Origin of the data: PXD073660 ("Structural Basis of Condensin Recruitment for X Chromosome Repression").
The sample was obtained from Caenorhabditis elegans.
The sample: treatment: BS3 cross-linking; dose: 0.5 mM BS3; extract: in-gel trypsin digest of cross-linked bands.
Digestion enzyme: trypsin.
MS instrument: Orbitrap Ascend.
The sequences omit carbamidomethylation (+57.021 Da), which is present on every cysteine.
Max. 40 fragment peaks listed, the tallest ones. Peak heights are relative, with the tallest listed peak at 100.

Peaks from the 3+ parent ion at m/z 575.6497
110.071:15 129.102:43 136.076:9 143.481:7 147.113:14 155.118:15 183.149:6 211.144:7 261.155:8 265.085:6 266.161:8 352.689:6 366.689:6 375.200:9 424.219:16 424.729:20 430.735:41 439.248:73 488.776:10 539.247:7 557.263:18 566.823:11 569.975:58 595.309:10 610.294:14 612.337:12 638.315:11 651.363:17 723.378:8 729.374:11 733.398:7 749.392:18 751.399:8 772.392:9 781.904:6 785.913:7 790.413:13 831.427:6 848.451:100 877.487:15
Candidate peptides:
* (+26)-KLSQEHKPLVDYNK 0.90
Mods: an acetaldehyde adduct on the N-terminus
Error: +0.9 ppm
Source protein: Zinc finger protein sdc-3 (sdc-3, P34706)
Position in protein: 1879-1892
Taxon: Caenorhabditis elegans
Measured neutral mass: 1723.927 Da
Residues whose order the peaks leave open: S3-E5
Explained peaks: {"Imm-H": 110.071, "y1-18": 129.102, "Imm-Y": 136.076, "y1": 147.113, "b1": 155.118, "PL-28 internal": 183.149, "PL internal": 211.144, "y2": 261.155, "HK internal": 266.161, "b6-17^2": 366.689, "b6^2": 375.200, "y3": 424.219, "y7^2": 424.729, "b7-17^2": 430.735, "b7^2": 439.248, "y8^2": 488.776, "y4": 539.247, "precursor-17^3": 569.975, "b5-17": 595.309, "b5": 612.337, "y5": 638.315, "b11^2": 651.363, "y12^2": 729.374, "b6": 749.392, "y6": 751.399, "y13^2": 785.913, "y7-17": 831.427, "y7": 848.451, "b7": 877.487}